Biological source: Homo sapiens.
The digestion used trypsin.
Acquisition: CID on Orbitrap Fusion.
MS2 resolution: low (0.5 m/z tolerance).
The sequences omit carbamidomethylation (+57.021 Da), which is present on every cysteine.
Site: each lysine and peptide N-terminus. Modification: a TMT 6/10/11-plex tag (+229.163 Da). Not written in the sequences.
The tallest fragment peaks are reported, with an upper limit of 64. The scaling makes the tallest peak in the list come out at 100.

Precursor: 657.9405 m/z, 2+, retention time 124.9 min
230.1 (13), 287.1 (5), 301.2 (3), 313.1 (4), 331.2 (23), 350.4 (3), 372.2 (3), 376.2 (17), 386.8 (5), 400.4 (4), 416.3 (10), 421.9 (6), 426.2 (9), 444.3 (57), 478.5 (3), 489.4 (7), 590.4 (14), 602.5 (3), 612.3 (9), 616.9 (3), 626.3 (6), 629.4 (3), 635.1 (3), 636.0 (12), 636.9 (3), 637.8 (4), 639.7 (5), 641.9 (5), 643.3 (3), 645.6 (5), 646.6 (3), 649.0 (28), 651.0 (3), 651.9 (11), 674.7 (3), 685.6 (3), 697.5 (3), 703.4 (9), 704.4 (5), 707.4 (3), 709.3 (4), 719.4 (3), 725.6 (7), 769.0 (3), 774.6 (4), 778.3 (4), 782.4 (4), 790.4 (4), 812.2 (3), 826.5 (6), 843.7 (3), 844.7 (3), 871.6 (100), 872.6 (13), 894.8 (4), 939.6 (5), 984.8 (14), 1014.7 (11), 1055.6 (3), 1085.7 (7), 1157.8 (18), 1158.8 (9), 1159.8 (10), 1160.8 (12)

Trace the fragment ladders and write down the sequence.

The 2+ precursor at m/z 657.9405 corresponds to a neutral mass of 1313.866 Da.

y ladder, starting at 19.018 for water plus a proton, read from the C-terminus:
y1 376.2: +357.2 = K(+229.16)
y2 489.4: +113.2 = L/I
y3 590.4: +101.0 = T
y4 703.4: +113.0 = L/I
y5 774.6: +71.2 = A
y6 871.6: +97.0 = P
y7 984.8: +113.2 = L/I
End of the y ladder to MH+: 330.1 = T with the terminal +229.16

The b ladder begins at 1.007 (a proton) and is read from the N-terminus:
b1 331.2: +330.2 = T with the terminal +229.16
b2 444.3: +113.1 = L/I
b4 612.3: +168.0 = a gap, perhaps A + P
b5 725.6: +113.3 = L/I
b6 826.5: +100.9 = T
b7 939.6: +113.1 = L/I
Subtract the last b ion from the whole peptide (MH+, less water): 357.3 = K(+229.16)

The matching peptide is TLPAITLK; 1313.869 Da is its calculated mass. Caveat: nothing in these steps tells L from I.

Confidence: almost certain, 99%
Marked peaks: 331.2 (b1), 376.2 (y1), 416.3 (a2), 426.2 (b2-H2O), 444.3 (b2), 489.4 (y2), 590.4 (y3), 612.3 (b4), 649.0 (precursor-H2O++), 703.4 (y4), 704.4 (y4 M+1), 707.4 (b5-H2O), 725.6 (b5), 774.6 (y5), 826.5 (b6), 871.6 (y6), 872.6 (y6 M+1), 939.6 (b7), 984.8 (y7)